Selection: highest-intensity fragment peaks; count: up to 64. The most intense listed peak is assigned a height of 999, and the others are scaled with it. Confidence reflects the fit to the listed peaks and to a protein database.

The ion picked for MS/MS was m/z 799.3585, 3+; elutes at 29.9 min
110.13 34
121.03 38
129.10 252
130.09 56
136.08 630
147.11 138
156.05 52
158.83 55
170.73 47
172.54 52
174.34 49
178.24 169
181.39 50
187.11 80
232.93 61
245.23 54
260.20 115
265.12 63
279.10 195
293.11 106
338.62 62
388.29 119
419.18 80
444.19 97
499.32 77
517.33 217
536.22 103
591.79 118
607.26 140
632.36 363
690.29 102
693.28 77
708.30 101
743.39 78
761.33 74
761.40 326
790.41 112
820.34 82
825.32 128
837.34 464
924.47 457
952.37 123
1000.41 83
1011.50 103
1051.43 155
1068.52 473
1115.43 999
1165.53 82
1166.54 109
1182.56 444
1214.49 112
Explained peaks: [(147.11, "y1 +K"), (260.20, "y2 +I"), (388.29, "y3 +K"), (517.33, "y4 +E"), (632.36, "y5 +N[Deamidated]"), (761.40, "y6 +E"), (924.47, "y7 +Y"), (1011.50, "y8 +S"), (1068.52, "y9 +G"), (1182.56, "y10 +N"), (591.79, "y10^2"), (536.22, "b4"), (607.26, "b5 +A"), (708.30, "b6 +T"), (837.34, "b7 +E"), (1000.41, "b8 +Y"), (1115.43, "b9 +D"), (1214.49, "b10 +V"), (129.10, "y1-H2O"), (130.09, "y1-NH3"), (499.32, "y4-H2O"), (743.39, "y6-H2O"), (1165.53, "y10-NH3"), (690.29, "b6-H2O"), (265.12, "internal EY-CO"), (279.10, "internal YD"), (293.11, "internal EY"), (444.19, "internal PQM[Oxidation]A"), (136.08, "immonium Y"), (1166.54, "y10-NH3 isotope")]
Suggested sequence: YPQM[Oxidation]ATEYDVNGSYEN[Deamidated]EKIK - medium
Observed mass: 2395.054 Da

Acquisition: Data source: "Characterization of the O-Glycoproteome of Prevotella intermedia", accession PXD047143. Organism of origin: Prevotella intermedia ATCC 25611 = DSM 20706. Sample details: strain: ATCC 25611. Proteins were subjected to digestion with trypsin. Instrument: Orbitrap Fusion Lumos.